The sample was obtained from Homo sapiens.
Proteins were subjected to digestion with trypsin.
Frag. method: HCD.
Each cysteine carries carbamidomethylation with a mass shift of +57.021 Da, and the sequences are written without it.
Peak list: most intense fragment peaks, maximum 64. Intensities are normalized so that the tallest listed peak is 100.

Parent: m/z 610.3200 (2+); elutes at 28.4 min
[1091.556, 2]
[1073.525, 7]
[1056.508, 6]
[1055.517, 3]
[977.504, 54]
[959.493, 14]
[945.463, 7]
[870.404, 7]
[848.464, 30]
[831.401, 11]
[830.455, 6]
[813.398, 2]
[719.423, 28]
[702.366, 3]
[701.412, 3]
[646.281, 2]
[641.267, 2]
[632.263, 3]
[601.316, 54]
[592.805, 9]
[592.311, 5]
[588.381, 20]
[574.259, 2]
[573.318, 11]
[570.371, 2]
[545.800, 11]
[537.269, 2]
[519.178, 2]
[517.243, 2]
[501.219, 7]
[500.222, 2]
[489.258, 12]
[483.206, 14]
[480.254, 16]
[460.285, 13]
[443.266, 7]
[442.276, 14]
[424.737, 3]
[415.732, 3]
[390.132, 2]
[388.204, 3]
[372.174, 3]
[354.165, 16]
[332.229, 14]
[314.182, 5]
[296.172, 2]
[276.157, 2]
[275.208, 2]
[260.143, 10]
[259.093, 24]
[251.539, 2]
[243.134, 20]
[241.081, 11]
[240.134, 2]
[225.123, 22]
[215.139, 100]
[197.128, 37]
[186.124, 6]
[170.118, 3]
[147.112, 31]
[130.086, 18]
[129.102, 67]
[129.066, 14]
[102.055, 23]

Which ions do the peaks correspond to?
a1 102.055, y1-H2O 129.102, y1-NH3 130.086, y1 147.112, internal GK 186.124, a2 215.139, b2-H2O 225.123, internal EE-H2O 241.081, b2 243.134, internal EE 259.093, internal MK 260.143, y2 275.208, internal KQG 314.182, y3 332.229, b3-H2O 354.165, b3 372.174, internal MKQ 388.204, internal EEM 390.132, y7-H2O 2+ 415.732, y7 2+ 424.737, y4-H2O 442.276, y4-NH3 443.266, y4 460.285, y8-H2O 2+ 480.254, b4-H2O 483.206, y8 2+ 489.258, b4 501.219, internal EMKQ 517.243, b9 2+ 537.269, y9 2+ 545.800, y5 588.381, prec-H2O 2+ 601.316, b5 632.263, y6 719.423, y7-H2O 830.455, y7 848.464, b7-H2O 870.404, y8-H2O 959.493, y8 977.504, b9-H2O 1055.517, b9-NH3 1056.508, b9 1073.525

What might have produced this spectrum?
EIEEMKQGKK
Estimated confidence: almost certain, 99%

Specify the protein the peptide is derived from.
Probable ATP-dependent RNA helicase DDX46 (DDX46, Q7L014), residues 188 to 197.

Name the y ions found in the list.
y1, y2, y3, y4, y5, y6, y7, y8 and y9.